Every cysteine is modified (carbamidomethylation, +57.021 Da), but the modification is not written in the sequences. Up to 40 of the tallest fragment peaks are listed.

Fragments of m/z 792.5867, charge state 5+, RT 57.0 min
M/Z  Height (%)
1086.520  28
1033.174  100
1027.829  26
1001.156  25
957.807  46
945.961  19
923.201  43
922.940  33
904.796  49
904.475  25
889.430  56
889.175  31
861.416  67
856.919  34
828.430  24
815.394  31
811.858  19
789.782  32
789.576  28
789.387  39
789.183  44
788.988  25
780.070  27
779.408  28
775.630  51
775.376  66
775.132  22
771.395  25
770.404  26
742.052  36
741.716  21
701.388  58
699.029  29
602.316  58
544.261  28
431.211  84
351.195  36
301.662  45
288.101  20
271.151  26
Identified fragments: 699.029 = y(17)³⁺ | 741.716 = y(18)³⁺ | 779.408 = y(19)³⁺ | 828.430 = y(20)³⁺ | 904.475 = y(23)³⁺ | 957.807 = y(24)³⁺ | 1033.174 = y(26)³⁺ | 1086.520 = y(27)³⁺ | 271.151 = b(2) | 602.316 = b(5) | 301.662 = b(5)²⁺ | 701.388 = b(6) | 351.195 = b(6)²⁺ | 861.416 = b(7) | 431.211 = b(7)²⁺ | 544.261 = b(9)²⁺ | 811.858 = b(14)²⁺ | 788.988 = prec-NH3⁵⁺ | 742.052 = y(18)³⁺ iso1 | 789.183 = prec-NH3⁵⁺ iso1 | 789.387 = prec-NH3⁵⁺ iso2
Putative peptide: NRPPHVCPECGGNFLQANFQTHLREACLHVSRR picked at isotope +1 (about even) / NRPPHVCPECGGNFLQAN(deam)FQTHLREACLHVSRR (less likely) / NRPPHVCPECGGNFLQANFQ(deam)THLREACLHVSRR (less likely) / NRPPHVCPECGGNFLQ(deam)ANFQTHLREACLHVSRR (less likely)
Observed mass: 3957.897 Da (M+1 peak)

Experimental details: Species of origin: Homo sapiens. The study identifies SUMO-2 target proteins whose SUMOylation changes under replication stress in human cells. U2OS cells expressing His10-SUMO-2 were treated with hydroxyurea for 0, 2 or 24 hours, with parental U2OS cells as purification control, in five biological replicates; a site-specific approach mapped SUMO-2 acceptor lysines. Recorded for this sample: strain: U2OS; treatment: hydroxyurea; time: 2 h; extract: His10-SUMO-2 conjugate purification (denaturing). Digest: trypsin. The peptide ions were fragmented by HCD.